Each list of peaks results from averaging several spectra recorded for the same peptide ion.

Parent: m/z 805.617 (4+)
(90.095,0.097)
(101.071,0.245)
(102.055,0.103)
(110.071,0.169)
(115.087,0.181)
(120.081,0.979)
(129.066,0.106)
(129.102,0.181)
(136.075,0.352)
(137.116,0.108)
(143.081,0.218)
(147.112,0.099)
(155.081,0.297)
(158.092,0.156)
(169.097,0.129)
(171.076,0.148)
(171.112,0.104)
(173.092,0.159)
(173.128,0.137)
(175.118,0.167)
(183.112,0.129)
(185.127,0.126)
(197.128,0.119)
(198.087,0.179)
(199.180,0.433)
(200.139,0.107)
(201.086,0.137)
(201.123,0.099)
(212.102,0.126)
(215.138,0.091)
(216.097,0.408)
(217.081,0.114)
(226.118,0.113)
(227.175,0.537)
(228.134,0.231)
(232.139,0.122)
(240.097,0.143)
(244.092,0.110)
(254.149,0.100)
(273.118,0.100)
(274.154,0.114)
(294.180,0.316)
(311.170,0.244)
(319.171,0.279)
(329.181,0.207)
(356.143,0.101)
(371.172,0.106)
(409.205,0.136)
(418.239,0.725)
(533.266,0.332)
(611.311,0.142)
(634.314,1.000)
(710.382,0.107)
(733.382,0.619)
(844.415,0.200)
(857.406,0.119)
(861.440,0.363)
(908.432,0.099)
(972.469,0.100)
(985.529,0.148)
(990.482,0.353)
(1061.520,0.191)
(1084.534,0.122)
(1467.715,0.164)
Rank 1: SENM[Oxidation]SDDEVAMLIFAPGFSTAEQVTDVSGR
ID confidence: 45%
Alternatives: SENMSDDEVAM[Oxidation]LIFAPGFSTAEQVTDVSGR 45%
Protein match: Chemotaxis protein CheA (cheA, P07363) | Position in protein: 442-471 | Taxon: Escherichia coli
Fragment matches under the best match: 175.118 y1; 232.139 y2; 319.171 y3; 418.239 y4; 533.266 y5; 634.314 y6; 733.382 y7; 861.440 y8; 990.482 y9; 1061.520 y10; 217.081 b2; 158.092 y1-NH3; 844.415 y8-NH3; 972.469 y9-H2O; 155.081 internal-PG; 169.097 internal-AP; 171.112 internal-VA; 173.092 internal-TA; 173.128 internal-VT-CO; 183.112 internal-VT-H2O; 199.180 internal-LI-CO; 200.139 internal-QV-CO; 201.086 internal-AE; 201.123 internal-VT; 216.097 internal-EN-CO; 226.118 internal-APG; 227.175 internal-LI; 228.134 internal-QV; 244.092 internal-EN; 311.170 internal-QVT-H2O; 329.181 internal-QVT; 101.071 imm. Q; 102.055 imm. E; 120.081 imm. F

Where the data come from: The sample analysed here came from Escherichia coli. Peptide fragmentation: HCD.